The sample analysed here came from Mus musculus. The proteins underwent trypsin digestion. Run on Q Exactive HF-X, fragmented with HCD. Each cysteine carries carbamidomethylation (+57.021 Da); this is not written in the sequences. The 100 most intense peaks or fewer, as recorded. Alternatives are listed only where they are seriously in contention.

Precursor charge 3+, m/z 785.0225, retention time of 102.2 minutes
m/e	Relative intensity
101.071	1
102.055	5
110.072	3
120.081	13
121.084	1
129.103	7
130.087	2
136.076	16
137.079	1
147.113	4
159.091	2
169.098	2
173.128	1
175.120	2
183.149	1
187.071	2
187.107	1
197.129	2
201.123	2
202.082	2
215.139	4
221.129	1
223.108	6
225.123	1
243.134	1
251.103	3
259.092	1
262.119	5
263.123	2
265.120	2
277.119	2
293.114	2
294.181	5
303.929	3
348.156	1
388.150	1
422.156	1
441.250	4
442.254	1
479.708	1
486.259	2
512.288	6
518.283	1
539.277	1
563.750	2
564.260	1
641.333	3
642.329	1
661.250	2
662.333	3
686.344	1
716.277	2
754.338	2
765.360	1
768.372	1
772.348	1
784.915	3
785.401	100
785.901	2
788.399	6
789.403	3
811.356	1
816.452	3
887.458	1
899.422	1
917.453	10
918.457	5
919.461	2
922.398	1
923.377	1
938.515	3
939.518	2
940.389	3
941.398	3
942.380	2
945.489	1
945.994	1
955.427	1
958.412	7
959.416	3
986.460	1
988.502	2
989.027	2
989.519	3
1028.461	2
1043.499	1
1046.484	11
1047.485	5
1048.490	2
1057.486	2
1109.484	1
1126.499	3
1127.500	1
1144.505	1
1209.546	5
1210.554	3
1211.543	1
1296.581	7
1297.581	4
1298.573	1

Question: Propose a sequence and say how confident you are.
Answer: ELDKNGDGEVSYEEFEAFFK - firm

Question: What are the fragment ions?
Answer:
y1 147.113
y2 294.181
y3 441.250
y3++ 221.129
y4 512.288
y5 641.333
y6 788.399
y8 1046.484
y9 1209.546
y10 1296.581
b2 243.134
b4 486.259
b7 772.348
b9 958.412
b9++ 479.708
b10 1057.486
b11 1144.505
y1-H2O 129.103
y1-NH3 130.087
y7-H2O 899.422
b2-H2O 225.123
b7-H2O 754.338
b8-H2O 811.356
b11-H2O 1126.499
b11-H2O++ 563.750
a1 102.055
a2 215.139
internal VS-H2O 169.098
internal GE 187.071
internal VS 187.107
internal SY-CO 223.108
internal SY 251.103
internal EE 259.092
internal YE-CO 265.120
internal EF 277.119
internal YE 293.114
internal FEA 348.156
internal YEE 422.156
F immonium 120.081
Y immonium 136.076
F immonium iso1 121.084
Y immonium iso1 137.079
y3 iso1 442.254
y6 iso1 789.403
b9 iso1 959.416
y8 iso1 1047.485
y8 iso2 1048.490
b11-H2O iso1 1127.500
y9 iso1 1210.554
y10 iso1 1297.581
y10 iso2 1298.573

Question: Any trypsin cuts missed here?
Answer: n = 1; after K4.

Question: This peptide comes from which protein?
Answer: Protein S100-G (S100g, P97816), residues 56 to 75.

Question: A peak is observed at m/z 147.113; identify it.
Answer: m/z 147.113: y1, the last residue (K), charge 1+.

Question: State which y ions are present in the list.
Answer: y1, y2, y3, y4, y5, y6, y8, y9 and y10.